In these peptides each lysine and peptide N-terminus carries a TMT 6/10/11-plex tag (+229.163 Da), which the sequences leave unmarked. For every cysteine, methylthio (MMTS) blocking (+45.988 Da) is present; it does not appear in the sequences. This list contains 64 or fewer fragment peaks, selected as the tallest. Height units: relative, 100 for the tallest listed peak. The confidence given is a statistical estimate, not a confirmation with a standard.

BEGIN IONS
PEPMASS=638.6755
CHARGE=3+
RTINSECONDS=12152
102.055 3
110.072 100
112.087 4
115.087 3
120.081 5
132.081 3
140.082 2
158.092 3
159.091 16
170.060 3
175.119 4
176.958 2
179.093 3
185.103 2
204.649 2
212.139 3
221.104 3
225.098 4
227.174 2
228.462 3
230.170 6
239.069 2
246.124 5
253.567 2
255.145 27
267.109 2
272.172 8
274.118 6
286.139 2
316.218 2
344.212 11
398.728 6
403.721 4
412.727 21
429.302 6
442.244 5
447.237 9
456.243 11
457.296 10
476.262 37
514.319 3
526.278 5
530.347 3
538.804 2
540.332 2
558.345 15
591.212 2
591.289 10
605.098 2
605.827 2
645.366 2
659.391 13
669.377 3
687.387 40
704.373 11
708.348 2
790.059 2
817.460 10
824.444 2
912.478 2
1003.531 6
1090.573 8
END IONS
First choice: NLTEHSWLLDGFPR
Probability correct: 99%
Mods: only the fixed ones | Molecular formula: C85[13C]4H133N22[15N]O24 | Backbone bonds with an ion: 12 of 13 | Species: Oryctolagus cuniculus | Neutral mass: 1913.005 Da
Annotated peaks: 102.055 is E immonium, 110.072 is H immonium, 112.087 is R-NH3 immonium, 120.081 is F immonium, 158.092 is y1-NH3+, 159.091 is W immonium, 175.119 is y1+, 225.098 is internal HS, 227.174 is internal LL, 230.170 is tag ion, 246.124 is internal SW-CO, 255.145 is y2-NH3+, 267.109 is internal EH, 272.172 is y2+, 274.118 is internal SW, 286.139 is internal LDG, 316.218 is a1+, 344.212 is b1+, 403.721 is b5-H2O++, 412.727 is b5++, 429.302 is a2+, 447.237 is b6-H2O++, 456.243 is b6++, 457.296 is b2+, 476.262 is y4+, 530.347 is a3+, 540.332 is b3-H2O+, 558.345 is b3+, 591.289 is y5+, 605.827 is b8++, 659.391 is a4+, 669.377 is b4-H2O+, 687.387 is b4+, 704.373 is y6+, 817.460 is y7+, 824.444 is b5+, 1003.531 is y8+, 1090.573 is y9+

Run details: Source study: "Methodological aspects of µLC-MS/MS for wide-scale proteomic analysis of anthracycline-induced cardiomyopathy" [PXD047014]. The sample originates from Oryctolagus cuniculus. Experimental condition: strain: New Zealand White; material: left ventricular myocardium; tmt channels: daunorubicin-treated and saline control, 3 animals each. enzyme=trypsin. MS/MS on Q Exactive, fragmentation by HCD.